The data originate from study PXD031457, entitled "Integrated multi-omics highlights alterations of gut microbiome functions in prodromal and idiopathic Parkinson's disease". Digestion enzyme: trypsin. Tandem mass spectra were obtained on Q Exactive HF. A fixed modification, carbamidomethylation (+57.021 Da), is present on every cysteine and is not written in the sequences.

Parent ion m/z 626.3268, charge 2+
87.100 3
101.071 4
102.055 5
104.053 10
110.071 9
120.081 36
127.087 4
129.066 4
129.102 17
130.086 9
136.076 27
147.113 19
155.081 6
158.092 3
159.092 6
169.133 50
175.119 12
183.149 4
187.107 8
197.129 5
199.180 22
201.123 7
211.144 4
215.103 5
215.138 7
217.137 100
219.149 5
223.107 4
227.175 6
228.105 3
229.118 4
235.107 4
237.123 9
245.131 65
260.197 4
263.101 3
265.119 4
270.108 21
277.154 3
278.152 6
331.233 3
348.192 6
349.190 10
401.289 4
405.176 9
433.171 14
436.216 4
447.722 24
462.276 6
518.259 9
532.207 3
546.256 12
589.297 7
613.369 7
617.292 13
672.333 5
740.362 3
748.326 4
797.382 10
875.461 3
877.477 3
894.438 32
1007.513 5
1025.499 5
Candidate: IMLPGDYLAMK
Confidence: 0.85
Also possible: IMLPGDYIAMK 0.15
Mods: none
Elemental formula: C57H94N12O15S2
Precursor mass error: -1.0 ppm
Neutral mass: 1250.639 Da
Residues the ladder does not order: I1-M2, D6-Y7
Peaks accounted for (first sequence): 104.053 immonium M, 127.087 int(PG-CO), 129.102 y1-H2O, 130.086 y1-NH3, 136.076 immonium Y, 147.113 y1, 155.081 int(PG), 183.149 int(LP-CO), 211.144 int(LP), 217.137 a2, 245.131 b2, 270.108 int(PGD), 277.154 int(YL), 278.152 y2, 348.192 int(YLA), 349.190 y3, 433.171 int(PGDY), 447.722 y8++, 462.276 y4, 546.256 int(PGDYL), 617.292 int(PGDYLA), 740.362 y6, 797.382 y7, 894.438 y8, 1007.513 y9